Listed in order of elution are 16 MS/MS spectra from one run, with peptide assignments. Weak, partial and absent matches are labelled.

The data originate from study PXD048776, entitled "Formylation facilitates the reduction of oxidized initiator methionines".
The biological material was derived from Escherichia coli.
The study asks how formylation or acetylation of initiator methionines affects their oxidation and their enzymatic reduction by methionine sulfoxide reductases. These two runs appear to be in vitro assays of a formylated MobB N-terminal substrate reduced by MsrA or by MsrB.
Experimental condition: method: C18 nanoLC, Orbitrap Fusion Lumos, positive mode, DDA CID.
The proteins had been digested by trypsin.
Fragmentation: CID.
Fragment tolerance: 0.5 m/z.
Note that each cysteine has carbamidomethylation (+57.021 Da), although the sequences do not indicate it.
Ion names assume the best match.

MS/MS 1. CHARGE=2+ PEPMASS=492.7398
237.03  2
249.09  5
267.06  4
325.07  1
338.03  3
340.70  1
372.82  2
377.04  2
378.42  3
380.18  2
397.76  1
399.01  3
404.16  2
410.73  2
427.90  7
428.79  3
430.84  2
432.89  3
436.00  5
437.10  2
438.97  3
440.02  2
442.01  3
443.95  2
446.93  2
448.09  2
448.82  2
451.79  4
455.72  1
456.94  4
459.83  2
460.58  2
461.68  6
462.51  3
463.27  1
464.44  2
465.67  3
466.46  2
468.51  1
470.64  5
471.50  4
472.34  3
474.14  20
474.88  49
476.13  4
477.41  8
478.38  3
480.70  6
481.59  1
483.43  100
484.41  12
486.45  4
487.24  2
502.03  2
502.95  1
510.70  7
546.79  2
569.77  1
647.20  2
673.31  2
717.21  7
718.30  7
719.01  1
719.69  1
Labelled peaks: b2-H2O 249.09; b2 267.06; b3 338.03; p-H2O++ 483.43
Putative peptide: EHAGSAHFK via the M+1 peak
Conf.: doubtful, 35%
Precursor neutral mass: 983.465 Da (M+1 peak)

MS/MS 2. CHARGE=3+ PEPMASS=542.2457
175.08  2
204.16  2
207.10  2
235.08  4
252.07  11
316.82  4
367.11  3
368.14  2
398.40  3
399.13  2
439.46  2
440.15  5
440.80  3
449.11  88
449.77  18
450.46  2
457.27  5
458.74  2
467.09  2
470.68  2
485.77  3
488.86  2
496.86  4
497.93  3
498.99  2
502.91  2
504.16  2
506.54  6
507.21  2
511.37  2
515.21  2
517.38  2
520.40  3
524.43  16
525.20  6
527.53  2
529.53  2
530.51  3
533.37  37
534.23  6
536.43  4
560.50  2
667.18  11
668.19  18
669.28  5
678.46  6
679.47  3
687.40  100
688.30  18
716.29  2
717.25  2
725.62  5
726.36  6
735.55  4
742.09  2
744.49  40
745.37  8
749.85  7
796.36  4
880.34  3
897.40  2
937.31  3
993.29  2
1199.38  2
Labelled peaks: b2-NH3 235.08; b2 252.07; y5++ 316.82; p-H2O+++ 536.43; b11++ 668.19; y11++ 687.40; y12++ 744.49; y7 937.31; b8 993.29
Putative peptide: HNPQNPSW[Dioxidation]ADRDR
Conf.: fairly confident, 85%
Calculated mass: 1623.7138 Da | Organism: Escherichia coli | Precursor neutral mass: 1623.715 Da

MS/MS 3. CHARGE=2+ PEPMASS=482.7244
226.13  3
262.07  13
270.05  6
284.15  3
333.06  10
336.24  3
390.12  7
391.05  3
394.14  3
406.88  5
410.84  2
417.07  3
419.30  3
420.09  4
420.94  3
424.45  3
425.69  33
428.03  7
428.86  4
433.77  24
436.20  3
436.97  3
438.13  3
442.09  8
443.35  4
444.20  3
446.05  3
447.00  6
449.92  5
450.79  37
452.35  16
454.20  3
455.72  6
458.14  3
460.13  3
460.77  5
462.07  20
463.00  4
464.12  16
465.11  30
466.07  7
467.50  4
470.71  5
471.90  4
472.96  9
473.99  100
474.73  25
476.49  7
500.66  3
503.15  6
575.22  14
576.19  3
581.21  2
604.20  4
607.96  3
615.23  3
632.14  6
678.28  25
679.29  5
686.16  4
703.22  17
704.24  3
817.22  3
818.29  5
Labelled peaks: y2 or b2 262.07; y3 333.06; b3 390.12; y4 462.07; y4 iso1 463.00; p-H2O++ 473.99; b4 503.15; y5 575.22; y5 iso1 576.19; b5-NH3 615.23; b5 632.14; b6-NH3 686.16; b6 or y6 703.22; b7 818.29
Putative peptide: M[Oxidation]NQIEADK
Conf.: confident, 99%
Calculated mass: 963.4331 Da | Organism: Escherichia coli | Precursor neutral mass: 963.434 Da

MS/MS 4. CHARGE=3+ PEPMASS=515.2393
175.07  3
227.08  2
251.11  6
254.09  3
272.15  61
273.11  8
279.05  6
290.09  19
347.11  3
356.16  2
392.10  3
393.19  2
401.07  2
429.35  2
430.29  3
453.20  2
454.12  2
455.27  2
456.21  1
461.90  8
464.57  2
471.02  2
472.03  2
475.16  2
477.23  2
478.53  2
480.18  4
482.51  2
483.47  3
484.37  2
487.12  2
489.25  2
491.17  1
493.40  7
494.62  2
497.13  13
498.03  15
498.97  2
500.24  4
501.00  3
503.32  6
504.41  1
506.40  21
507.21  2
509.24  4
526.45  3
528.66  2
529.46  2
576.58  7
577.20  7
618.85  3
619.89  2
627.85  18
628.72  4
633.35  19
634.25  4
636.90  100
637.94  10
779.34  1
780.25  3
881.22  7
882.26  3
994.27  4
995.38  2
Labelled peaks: y1 175.07; a2 251.11; y2 272.15; b2 279.05; b3 392.10; y8++ 461.90; y9++ 526.45; b11-H2O++ 627.85; y11++ 633.35; b11++ 636.90
Putative peptide: N[Deamidated]YLTEHPEATDPR
Conf.: confident, 98%
Calculated mass: 1542.6951 Da | Organism: Escherichia coli | Precursor neutral mass: 1542.696 Da

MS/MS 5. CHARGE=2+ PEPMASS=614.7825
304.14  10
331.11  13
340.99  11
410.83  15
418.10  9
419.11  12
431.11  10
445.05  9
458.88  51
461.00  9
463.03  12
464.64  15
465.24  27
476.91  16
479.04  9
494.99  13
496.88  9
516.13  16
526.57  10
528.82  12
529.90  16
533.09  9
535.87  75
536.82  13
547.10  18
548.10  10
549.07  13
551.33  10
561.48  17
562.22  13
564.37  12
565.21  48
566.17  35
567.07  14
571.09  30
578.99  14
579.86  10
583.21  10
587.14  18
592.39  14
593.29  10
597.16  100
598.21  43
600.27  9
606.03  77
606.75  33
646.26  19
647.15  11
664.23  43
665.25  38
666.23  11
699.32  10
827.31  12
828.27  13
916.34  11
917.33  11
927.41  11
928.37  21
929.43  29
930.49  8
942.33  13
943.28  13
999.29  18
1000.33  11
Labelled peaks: y2 304.14; y3 419.11; y9++ 535.87; b6-NH3 547.10; b6 564.37; p-H2O++ 606.03; p-NH3++ 606.75; b7-NH3 646.26; y5 665.25; y5 iso1 666.23; y6 828.27; y7 942.33; y8 999.29; y8 iso1 1000.33
Putative peptide: SAAGNYVFN[Deamidated]ER
Conf.: leaning, 70%
Precursor neutral mass: 1227.550 Da

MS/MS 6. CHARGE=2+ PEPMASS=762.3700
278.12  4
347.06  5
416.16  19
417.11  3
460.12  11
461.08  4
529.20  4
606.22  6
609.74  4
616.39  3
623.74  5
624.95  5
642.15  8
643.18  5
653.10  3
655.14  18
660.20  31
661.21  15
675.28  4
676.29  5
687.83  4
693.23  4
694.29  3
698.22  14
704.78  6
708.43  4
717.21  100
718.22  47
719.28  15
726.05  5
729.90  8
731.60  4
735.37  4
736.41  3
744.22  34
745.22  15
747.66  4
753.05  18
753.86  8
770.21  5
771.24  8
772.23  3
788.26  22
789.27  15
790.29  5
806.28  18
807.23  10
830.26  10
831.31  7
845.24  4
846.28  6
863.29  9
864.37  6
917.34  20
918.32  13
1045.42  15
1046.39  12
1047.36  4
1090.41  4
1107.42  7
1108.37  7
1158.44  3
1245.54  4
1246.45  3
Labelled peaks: b2 278.12; b3-H2O 347.06; y4 416.16; y4 iso1 417.11; b4-H2O 460.12; b5 606.22; y6-H2O 642.15; y6 660.20; y6 iso1 661.21; b6-H2O 675.28; b6-NH3 676.29; b6 693.23; y13++ 704.78; y7 717.21; y7 iso1 718.22; p-H2O++ 753.05; b7-H2O 788.26; b7 806.28; b7 iso1 807.23; y8 830.26; y8 iso1 831.31; b8-H2O 845.24; b8-NH3 846.28; b8 863.29; b8 iso1 864.37; y9 917.34; y9 iso1 918.32; y10 1045.42; y10 iso1 1046.39; b10-NH3 1090.41; b10 1107.42; y11 1158.44; y12 1245.54; y12 iso1 1246.45
Putative peptide: NYSIQSIGPM[Oxidation]PGSR via the M+1 peak
Conf.: fairly confident, 85%
Close rivals: NYSIQSIGP[Oxidation]MPGSR via the M+1 peak, doubtful, 15%
Calculated mass: 1521.7246 Da | Organism: Escherichia coli | Precursor neutral mass: 1522.725 Da (M+1 peak)

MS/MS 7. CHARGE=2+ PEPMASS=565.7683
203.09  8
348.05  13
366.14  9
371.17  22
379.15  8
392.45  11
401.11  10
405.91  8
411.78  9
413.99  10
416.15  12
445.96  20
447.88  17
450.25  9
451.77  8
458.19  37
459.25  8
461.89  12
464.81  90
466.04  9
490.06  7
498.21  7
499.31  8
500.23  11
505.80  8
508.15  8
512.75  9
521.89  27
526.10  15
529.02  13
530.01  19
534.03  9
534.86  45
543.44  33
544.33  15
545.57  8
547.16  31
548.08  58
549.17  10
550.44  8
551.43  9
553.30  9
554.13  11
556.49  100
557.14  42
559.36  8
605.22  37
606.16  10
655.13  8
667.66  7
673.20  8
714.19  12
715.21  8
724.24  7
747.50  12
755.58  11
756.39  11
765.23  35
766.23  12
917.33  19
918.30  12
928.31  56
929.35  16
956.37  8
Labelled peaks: b2 203.09; b3-H2O 348.05; b3 366.14; y3 371.17; y4 458.19; y4 iso1 459.25; y7++ 464.81; a4 498.21; b4-H2O 508.15; b4 526.10; p-H2O++ 556.49; y5 605.22; y5 iso1 606.16; b5-H2O 655.13; b5 673.20; y6 765.23; y6 iso1 766.23; y7 928.31; y7 iso1 929.35; b8 956.37
Putative peptide: TTYCFSPVR
Conf.: confident, 99%
Calculated mass: 1129.5226 Da | Organism: Escherichia coli | Precursor neutral mass: 1129.522 Da

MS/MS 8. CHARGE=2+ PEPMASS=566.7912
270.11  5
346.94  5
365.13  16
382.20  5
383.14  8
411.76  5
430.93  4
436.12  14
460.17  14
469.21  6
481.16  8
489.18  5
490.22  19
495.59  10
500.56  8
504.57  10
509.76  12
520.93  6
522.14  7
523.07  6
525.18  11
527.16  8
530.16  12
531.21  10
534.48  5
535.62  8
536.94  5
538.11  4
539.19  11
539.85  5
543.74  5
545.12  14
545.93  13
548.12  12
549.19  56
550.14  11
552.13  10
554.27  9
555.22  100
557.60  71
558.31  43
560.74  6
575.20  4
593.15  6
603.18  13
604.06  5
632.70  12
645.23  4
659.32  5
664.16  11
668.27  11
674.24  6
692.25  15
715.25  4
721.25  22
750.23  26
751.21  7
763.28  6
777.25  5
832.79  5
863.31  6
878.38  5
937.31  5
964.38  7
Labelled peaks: b3 270.11; b4-H2O 365.13; b4 383.14; y4 489.18; b5 530.16; p-H2O++ 557.60; y5 603.18; y5 iso1 604.06; y6 750.23; y6 iso1 751.21; y7 863.31; y8 964.38
Putative peptide: [Delta:H(2)C(2)]-AATLFNDAQR
Conf.: leaning, 70%
Precursor neutral mass: 1131.568 Da

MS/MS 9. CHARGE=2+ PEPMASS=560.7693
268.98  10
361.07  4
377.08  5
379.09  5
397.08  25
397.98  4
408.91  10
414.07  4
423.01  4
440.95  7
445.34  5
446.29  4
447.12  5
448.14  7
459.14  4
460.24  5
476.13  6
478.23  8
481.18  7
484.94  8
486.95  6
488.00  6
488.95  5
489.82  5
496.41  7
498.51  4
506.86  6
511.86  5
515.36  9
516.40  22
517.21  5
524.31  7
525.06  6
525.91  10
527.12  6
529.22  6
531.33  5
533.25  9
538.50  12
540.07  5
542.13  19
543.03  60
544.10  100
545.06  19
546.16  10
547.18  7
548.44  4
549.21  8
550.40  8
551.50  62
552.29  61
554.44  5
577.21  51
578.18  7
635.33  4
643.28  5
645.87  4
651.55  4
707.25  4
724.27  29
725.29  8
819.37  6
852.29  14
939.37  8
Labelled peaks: y2 268.98; b3 377.08; y3-H2O 379.09; y3 397.08; y3 iso1 397.98; b4 478.23; y4 544.10; y4 iso1 545.06; a5 549.21; p-H2O++ 551.50; b5 577.21; b5 iso1 578.18; y5 643.28; b6-NH3 707.25; b6 724.27; b6 iso1 725.29; b7 852.29
Putative peptide: YVNTVFQSY
Conf.: confident, 99%
Calculated mass: 1119.5237 Da | Organism: Escherichia coli | Precursor neutral mass: 1119.524 Da

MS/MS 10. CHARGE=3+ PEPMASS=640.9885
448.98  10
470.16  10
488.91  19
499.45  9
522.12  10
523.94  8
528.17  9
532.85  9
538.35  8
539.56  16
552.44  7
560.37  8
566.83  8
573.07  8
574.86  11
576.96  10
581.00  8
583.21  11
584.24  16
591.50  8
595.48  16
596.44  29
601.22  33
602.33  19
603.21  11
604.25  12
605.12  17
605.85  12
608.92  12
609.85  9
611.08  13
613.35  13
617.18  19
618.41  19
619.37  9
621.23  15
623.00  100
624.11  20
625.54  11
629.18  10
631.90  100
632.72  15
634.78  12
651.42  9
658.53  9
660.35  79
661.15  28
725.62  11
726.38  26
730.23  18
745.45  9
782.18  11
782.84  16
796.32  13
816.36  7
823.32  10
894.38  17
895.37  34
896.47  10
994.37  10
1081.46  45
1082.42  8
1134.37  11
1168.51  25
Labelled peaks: b5 470.16; b10++ 522.12; b6-H2O 583.21; b6 601.22; y4 617.18; p-H2O+++ 634.78; y10++ 660.35; y11++ 725.62; y5 or b7 730.23; b13++ 745.45; y12++ 782.18
Putative peptide: VSAVLMEQGQM[Oxidation]IWQQR via the M+1 peak
Conf.: tentative, 40%
Precursor neutral mass: 1919.944 Da (M+1 peak)

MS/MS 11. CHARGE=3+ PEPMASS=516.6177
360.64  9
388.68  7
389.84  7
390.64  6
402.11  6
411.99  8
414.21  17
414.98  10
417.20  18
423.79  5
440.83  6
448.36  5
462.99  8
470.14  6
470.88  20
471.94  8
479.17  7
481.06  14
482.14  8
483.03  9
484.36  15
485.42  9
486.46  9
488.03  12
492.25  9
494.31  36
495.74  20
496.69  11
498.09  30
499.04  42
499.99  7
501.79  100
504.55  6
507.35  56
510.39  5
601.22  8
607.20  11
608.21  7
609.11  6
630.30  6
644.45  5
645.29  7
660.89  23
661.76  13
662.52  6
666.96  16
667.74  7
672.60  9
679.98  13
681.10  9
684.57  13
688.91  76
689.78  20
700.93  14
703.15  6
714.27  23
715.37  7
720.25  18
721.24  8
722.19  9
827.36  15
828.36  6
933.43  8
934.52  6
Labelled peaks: y6++ 360.64; b7++ 414.21; y7++ 417.20; b8++ 470.88; y4 479.17; b5 601.22; y5 607.20; y11++ 660.89; b12++ 700.93; b6 714.27; b6 iso1 715.37; y6 720.25; y6 iso1 721.24; b7 827.36; b7 iso1 828.36
Putative peptide: LIMDQIILQM[Oxidation]GQK via the M+1 peak
Conf.: leaning, 80%
Precursor neutral mass: 1546.831 Da (M+1 peak)

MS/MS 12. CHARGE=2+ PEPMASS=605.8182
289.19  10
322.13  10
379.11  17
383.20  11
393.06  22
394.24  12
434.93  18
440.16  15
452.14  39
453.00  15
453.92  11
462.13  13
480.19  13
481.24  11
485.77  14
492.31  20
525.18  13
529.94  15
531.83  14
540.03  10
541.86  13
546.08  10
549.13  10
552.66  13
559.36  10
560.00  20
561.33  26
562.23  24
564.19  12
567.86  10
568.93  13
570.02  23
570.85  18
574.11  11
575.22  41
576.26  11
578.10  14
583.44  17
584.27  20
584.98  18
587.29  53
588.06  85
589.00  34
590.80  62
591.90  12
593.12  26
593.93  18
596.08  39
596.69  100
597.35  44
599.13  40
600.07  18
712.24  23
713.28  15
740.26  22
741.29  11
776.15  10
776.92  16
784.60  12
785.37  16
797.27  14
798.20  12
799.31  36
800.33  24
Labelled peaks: y2 289.19; b3-H2O 322.13; a4 383.20; b4-H2O 393.06; y3 452.14; y3 iso1 453.00; b5-H2O 480.19; p-H2O++ 596.08; y4 599.13; y4 iso1 600.07; y5 712.24; b7-H2O 740.26; b7-H2O iso1 741.29; y6 799.31; y6 iso1 800.33
Putative peptide: EPLASLFYNR via the M+1 peak
Conf.: confident, 99%
Calculated mass: 1208.6190 Da | Organism: Escherichia coli | Precursor neutral mass: 1209.622 Da (M+1 peak)

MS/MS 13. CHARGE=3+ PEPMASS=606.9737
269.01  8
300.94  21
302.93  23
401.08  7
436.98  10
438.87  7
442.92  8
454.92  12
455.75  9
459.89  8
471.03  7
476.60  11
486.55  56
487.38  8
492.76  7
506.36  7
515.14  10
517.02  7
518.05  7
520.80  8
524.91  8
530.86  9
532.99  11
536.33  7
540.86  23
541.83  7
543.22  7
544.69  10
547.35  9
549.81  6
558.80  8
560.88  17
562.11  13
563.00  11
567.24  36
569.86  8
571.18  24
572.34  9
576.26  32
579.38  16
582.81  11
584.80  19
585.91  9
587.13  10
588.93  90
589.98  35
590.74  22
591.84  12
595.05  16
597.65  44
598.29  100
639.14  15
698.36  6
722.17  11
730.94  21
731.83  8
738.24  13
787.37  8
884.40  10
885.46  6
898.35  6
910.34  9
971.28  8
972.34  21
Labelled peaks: b4-H2O 436.98; b4 454.92; y8++ 476.60; y9++ 540.86; b6 639.14; y13++ 730.94; b7 738.24; y14++ 787.37
Putative peptide: DELPALVQSQFNVSDR via the M+1 peak
Conf.: tentative, 45%
Precursor neutral mass: 1817.899 Da (M+1 peak)

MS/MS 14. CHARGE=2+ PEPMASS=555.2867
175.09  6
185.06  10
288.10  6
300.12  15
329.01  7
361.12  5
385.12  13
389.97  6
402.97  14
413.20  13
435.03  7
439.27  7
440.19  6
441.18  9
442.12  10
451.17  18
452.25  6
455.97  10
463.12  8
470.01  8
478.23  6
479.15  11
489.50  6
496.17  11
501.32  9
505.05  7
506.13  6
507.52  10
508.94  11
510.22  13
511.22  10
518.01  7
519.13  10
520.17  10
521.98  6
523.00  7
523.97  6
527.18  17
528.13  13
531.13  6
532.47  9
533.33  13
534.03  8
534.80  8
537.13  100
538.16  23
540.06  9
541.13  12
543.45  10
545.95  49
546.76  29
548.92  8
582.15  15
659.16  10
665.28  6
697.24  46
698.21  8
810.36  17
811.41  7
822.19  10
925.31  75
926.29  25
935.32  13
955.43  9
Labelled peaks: y1 175.09; b2 185.06; y2 288.10; b3 300.12; a4 385.12; b4 413.20; y3 451.17; y3 iso1 452.25; y7++ 463.12; b5-H2O 510.22; p-H2O++ 545.95; y4 582.15; b6 659.16; y5 697.24; y5 iso1 698.21; y6 810.36; y6 iso1 811.41; b7 822.19; y7 925.31; y7 iso1 926.29; b8 935.32
Putative peptide: ALDLDMYLR
Conf.: confident, 99%
Calculated mass: 1108.5587 Da | Precursor neutral mass: 1108.559 Da

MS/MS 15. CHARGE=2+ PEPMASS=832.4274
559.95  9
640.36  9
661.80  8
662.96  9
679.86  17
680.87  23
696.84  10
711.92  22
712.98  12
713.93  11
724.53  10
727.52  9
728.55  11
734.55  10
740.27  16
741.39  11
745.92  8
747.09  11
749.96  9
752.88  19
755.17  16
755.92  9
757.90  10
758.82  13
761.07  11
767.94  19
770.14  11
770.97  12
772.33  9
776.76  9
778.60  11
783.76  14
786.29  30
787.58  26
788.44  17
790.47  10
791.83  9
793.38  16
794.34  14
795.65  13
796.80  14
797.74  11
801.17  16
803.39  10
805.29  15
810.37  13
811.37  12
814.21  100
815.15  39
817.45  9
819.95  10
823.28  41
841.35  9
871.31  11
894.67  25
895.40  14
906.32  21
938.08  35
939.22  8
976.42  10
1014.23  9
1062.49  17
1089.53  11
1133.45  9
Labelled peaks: b8-H2O 740.27; y7 793.38; p-H2O++ 823.28; b9 871.31; y8 906.32; y10 1062.49; b11 or y11 1133.45
Putative peptide: SALVCAGVIDFADAVR
Conf.: tentative, 55%
Precursor neutral mass: 1662.840 Da

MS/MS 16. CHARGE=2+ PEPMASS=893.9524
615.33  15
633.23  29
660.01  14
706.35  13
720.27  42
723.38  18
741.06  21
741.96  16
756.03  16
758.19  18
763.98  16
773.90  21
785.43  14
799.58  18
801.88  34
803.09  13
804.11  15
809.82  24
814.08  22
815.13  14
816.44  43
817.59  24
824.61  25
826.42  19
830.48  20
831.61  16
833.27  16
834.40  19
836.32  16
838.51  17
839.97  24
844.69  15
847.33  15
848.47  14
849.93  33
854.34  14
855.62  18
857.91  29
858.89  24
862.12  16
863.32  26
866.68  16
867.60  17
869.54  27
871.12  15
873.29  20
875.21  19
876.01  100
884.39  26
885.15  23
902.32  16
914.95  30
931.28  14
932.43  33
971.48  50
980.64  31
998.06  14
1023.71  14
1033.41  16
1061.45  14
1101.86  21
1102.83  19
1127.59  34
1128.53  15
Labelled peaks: none made
Putative peptide: no confident match
Precursor neutral mass: 1785.890 Da